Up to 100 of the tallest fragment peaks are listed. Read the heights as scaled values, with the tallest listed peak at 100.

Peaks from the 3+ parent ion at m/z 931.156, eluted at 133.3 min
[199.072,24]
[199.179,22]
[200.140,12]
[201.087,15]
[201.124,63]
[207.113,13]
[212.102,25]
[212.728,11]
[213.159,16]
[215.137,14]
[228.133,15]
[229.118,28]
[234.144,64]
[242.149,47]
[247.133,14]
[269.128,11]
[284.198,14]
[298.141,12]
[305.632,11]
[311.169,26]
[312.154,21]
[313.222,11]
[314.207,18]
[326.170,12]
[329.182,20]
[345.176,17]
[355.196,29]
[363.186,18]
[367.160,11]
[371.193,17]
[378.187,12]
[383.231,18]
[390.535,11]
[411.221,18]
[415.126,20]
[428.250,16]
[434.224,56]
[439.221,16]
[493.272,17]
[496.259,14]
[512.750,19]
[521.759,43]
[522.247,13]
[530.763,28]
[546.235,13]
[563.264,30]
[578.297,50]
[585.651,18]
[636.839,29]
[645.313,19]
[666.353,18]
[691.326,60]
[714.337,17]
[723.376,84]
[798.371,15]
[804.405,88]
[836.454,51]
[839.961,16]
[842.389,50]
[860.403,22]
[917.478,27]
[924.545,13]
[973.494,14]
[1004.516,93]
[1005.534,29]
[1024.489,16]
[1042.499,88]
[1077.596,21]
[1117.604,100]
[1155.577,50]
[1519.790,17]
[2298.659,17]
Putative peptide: QTVVSDTELSIVESSVISLLQEAESK (99%)
Modifications: none | Chemical formula: C119H203N29O47 | Calculated mass: 2790.4386 Da | Intensity explained: 58% | Backbone bonds with an ion: 14 of 25 | Protein match: WD repeat-containing protein 11 (WDR11, Q9BZH6) | Location: 641-666 | Residues the ladder does not order: Q1-V3, S5-E8, S10-V12, E13-V16, S25-K26
Peak assignments:
201.09	EA internal
201.12	TV internal
212.10	b2-H2O
213.16	IV internal
229.12	VE internal
234.14	y2
242.15	LQ internal
311.17	b3-H2O
312.15	b3-NH3
314.21	LSI internal
329.18	b3
345.18	y3-H2O
363.19	y3
371.19	LQE internal
411.22	b4-NH3
428.25	b4
434.22	y4
546.24	y5-NH3
563.26	y5
691.33	y6
714.34	b7-NH3
804.41	y7
842.39	b8-H2O
860.40	b8
917.48	y8
973.49	b9
1004.52	y9
1042.50	b10-H2O
1117.60	y10
1155.58	b11-H2O
1519.79	y14

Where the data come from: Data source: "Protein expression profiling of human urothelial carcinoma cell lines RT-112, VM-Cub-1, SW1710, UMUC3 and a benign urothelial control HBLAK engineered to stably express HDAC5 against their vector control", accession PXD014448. Taxon: Homo sapiens. The sample: strain: UM-UC-3; material: cultured cells; genotype: HDAC5 overexpression (lentiviral); health: urothelial carcinoma; medium: DMEM GlutaMAX with 10% fetal calf serum. Enzymatic digestion was performed using trypsin. Fragment spectra were generated by HCD and measured on Q Exactive.